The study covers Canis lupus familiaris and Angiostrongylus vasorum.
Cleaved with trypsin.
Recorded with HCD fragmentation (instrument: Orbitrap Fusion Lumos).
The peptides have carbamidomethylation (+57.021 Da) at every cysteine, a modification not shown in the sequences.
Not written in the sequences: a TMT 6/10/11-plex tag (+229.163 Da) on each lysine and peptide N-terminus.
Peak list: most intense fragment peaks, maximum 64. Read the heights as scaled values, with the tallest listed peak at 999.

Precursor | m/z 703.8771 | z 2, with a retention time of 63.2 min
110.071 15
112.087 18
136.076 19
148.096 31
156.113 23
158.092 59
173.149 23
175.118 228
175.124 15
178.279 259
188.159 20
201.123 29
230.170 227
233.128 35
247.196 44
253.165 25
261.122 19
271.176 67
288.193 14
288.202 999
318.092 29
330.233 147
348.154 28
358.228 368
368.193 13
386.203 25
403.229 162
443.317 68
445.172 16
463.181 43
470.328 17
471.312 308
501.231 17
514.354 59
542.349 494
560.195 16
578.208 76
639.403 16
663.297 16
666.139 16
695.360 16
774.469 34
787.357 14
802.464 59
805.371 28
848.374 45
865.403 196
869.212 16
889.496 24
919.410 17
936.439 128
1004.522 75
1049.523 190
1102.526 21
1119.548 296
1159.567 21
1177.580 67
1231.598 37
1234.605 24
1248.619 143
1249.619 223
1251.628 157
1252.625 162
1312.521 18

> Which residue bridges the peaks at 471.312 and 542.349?
Observed 71.037, residue mass 71.037, matched to alanine (A).

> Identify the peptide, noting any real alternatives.
QLAPYSDDLR (confident)

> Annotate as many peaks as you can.
288.202: y2
542.349: b3
358.228: b1
471.312: b2
1119.548: b8
175.118: y1
230.170: whole tag
865.403: y7
1049.523: y9
403.229: y3
330.233: a1
936.439: y8
578.208: PYSDD internal
1004.522: b7
443.317: a2
271.176: y2-NH3
514.354: a3
158.092: y1-NH3
802.464: b5
848.374: y7-NH3
463.181: PYSD internal
233.128: PY-CO internal
774.469: a5
318.092: SDD internal
348.154: PYS internal
386.203: y3-NH3
889.496: b6
1102.526: b8-NH3
261.122: PY internal
136.076: immonium Y
112.087: immonium R-NH3
919.410: y8-NH3
501.231: y4-NH3
695.360: p-NH3^2
639.403: b4

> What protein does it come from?
Apolipoprotein A-I (APOA1, P02648, Canis lupus), residues 185 to 194; it is shared, with other genes numbering 1.